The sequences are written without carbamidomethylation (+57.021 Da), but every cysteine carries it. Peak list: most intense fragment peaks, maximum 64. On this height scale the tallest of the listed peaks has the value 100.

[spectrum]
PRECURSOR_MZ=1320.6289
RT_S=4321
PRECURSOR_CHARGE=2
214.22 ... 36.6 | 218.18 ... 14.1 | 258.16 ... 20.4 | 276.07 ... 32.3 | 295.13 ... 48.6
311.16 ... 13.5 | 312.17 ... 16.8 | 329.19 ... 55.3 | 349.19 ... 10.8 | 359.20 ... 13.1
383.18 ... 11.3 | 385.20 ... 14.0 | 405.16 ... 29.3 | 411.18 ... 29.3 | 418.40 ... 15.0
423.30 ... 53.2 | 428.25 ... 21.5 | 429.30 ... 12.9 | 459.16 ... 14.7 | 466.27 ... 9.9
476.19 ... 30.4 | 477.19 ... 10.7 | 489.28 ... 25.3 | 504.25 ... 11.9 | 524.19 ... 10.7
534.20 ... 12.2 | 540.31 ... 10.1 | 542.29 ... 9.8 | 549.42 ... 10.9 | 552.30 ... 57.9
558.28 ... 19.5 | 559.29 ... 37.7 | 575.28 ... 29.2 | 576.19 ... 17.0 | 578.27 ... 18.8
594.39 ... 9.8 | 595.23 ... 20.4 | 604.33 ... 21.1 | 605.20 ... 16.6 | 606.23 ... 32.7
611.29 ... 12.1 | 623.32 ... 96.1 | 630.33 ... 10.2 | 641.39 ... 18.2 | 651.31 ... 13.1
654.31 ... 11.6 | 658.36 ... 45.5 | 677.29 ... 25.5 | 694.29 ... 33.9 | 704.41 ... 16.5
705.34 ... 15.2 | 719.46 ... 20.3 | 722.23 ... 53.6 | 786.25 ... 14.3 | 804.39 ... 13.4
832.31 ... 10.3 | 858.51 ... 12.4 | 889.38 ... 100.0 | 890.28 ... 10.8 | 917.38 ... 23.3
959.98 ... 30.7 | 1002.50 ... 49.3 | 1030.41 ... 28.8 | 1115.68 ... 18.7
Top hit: FM[Oxidation]QEAVPEGTGGM[Oxidation]SAIIGLDDASIAK
Estimated confidence: 99%
Other candidates: none close
Precursor error: -1.0 ppm
Bonds covered: 14 of 25
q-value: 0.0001
Residues the ladder does not order: F1-M2, P7-A15, S23-I24, A25-K26
Fragment annotation: 218.18: y(2), 295.13: b(2), 405.16: b(3)-H2O, 418.40: y(4), 423.30: b(3), 489.28: y(5), 524.19: a(4), 534.20: b(4)-H2O, 552.30: b(4), 595.23: a(5), 604.33: y(6), 606.23: b(5)-NH3, 623.32: b(5), 694.29: a(6), 704.41: b(6)-H2O, 719.46: y(7), 722.23: b(6), 832.31: y(8), 889.38: y(9), 890.28: y(9) isotope, 959.98: y(20)^2+, 1002.50: y(10), 1115.68: y(11)

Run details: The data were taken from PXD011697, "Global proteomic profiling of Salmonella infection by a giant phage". Origin (species): Salmonella phage SPN3US. Sample details: material: cells; medium: M9CA medium with glucose. The digestion used trypsin. Run on Orbitrap Fusion Lumos. Low-resolution MS/MS; allow 0.5 m/z on fragment masses.